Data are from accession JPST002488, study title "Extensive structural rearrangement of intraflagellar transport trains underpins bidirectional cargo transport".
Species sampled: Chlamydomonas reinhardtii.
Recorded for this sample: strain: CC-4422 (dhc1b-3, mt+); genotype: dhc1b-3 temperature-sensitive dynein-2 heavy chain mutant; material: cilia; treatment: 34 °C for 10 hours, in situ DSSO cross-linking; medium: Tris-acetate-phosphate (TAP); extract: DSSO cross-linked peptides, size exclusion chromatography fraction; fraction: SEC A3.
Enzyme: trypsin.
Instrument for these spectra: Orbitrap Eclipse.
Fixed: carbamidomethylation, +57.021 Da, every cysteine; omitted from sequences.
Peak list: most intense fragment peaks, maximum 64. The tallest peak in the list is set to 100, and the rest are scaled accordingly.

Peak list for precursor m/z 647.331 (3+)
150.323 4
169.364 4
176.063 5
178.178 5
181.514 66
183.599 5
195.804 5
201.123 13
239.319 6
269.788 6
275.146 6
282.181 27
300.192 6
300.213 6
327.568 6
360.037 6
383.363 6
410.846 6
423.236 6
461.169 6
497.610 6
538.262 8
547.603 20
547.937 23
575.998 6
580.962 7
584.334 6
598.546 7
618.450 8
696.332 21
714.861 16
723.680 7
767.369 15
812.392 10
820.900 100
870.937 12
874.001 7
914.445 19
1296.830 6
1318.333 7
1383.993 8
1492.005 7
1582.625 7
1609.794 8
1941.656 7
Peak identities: 423.24 -> y3; 538.26 -> y4; 696.33 -> y6; 767.37 -> y7; 914.45 -> y8; 714.86 -> y13++; 820.90 -> y15++; 547.60 -> y15+++; 201.12 -> b2; 300.19 -> b3; 812.39 -> y15-NH3++; 282.18 -> b3-H2O; 547.94 -> y15+++ 13C
Best candidate: LSVPDSAKDLFASADTFR
Conf.: fairly high
Calculated monoisotopic mass: 1938.9687 Da
Backbone bonds with an ion: 8 of 17
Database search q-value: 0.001
Observed mass: 1938.971 Da